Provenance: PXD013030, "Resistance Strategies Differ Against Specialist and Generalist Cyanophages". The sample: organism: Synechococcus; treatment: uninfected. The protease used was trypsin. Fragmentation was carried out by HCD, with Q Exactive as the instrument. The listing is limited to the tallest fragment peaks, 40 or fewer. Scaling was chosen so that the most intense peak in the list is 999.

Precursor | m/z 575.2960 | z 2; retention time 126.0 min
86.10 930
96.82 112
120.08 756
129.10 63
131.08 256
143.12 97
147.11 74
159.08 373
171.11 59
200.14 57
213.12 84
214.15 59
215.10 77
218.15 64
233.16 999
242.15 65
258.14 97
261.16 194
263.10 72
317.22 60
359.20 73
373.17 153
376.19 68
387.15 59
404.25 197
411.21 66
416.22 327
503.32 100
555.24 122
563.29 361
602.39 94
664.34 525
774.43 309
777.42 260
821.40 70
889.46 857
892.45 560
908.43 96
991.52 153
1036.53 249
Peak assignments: 147.11 is y(1); 821.40 is y(7); 411.21 is y(7)^2+; 908.43 is y(8); 242.15 is b(2); 129.10 is y(1)-18; 214.15 is a(2); 86.10 is imm(L/I); 120.08 is imm(F)
Peptide: QISPDISDFK (leaning)
Probably co-isolated: LFDGDVVSVAK, charge 2, m/z 575.31; its peaks: 218.15 is y(2); 261.16 is b(2); 317.22 is y(3); 376.19 is b(3); 404.25 is y(4); 503.32 is y(5); 602.39 is y(6); 774.43 is y(8); 889.46 is y(9); 1036.53 is y(10)